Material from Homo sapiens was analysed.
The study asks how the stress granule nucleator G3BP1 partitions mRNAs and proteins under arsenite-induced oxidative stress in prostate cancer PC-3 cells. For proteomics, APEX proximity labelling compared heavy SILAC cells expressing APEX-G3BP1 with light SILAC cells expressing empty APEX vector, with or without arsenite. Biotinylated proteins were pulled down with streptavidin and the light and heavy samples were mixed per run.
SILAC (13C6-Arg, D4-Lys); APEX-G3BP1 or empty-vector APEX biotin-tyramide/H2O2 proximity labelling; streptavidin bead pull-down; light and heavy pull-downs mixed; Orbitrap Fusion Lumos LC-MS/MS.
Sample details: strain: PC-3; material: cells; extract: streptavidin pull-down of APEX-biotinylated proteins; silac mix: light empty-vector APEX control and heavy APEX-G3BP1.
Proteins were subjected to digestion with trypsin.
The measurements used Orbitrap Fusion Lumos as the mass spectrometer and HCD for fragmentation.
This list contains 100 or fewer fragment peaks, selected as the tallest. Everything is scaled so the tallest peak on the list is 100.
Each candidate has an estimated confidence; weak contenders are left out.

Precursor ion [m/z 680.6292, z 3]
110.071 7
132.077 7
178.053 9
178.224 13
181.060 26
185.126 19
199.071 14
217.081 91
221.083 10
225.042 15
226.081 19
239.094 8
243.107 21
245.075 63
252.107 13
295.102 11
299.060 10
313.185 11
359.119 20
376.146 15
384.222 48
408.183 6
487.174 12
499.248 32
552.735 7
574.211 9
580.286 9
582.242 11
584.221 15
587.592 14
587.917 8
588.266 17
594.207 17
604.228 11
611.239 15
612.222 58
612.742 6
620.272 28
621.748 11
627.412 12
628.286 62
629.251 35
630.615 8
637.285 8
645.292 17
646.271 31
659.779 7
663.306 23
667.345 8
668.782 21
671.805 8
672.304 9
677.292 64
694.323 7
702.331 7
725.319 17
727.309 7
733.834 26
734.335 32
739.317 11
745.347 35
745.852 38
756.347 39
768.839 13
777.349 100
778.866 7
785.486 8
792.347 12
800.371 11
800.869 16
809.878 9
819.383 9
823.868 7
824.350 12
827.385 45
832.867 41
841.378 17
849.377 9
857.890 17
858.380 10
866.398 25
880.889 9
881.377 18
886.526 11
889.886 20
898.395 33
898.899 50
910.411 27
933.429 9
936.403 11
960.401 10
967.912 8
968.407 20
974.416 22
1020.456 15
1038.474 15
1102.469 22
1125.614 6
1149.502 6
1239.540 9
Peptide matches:
#1 DENQSINHQM(ox)AQEDAQR(+10) (confidence 0.99)
Modifications: oxidation on M10 and a heavy SILAC label on R17
Formula: C72[13C]6H124N24[15N]4O34S
Monoisotopic mass: 2038.8638 Da
Precursor mass error: +1.0 ppm
Matched intensity: 59%
Cleavages seen: 15 of 16
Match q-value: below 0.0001
Organism: Homo sapiens
Peak labels: 777.349 [y13^2]; 217.081 [a2]; 677.292 [y11^2]; 245.075 [b2]; 628.286 [y5]; 898.899 [y15^2 M+1]; 384.222 [y3]; 827.385 [y7]; 832.867 [y14-NH3^2]; 756.347 [y6]; 745.852 [y13-CH4SO^2 M+1]; 745.347 [y13-CH4SO^2]; 898.395 [y15^2]; 734.335 [y12^2 M+1]; 499.248 [y4]; 620.272 [y10^2]; 733.834 [y12^2]; 866.398 [y15-CH4SO^2]; 1102.469 [y9]; 974.416 [y8]; 668.782 [y11-NH3^2]; 243.107 [int. NQ]; 889.886 [y15-NH3^2]; 359.119 [b3]; 185.126 [y1]; 725.319 [y12-NH3^2]; 645.292 [y11-CH4SO^2]; 841.378 [y14^2]; 1038.474 [y9-CH4SO]; 768.839 [y13-NH3^2]; 252.107 [int. NH]; 487.174 [b4]; 739.317 [y6-NH3]; 313.185 [y2]; 574.211 [b5]; 1239.540 [y10]; 110.071 [imm H]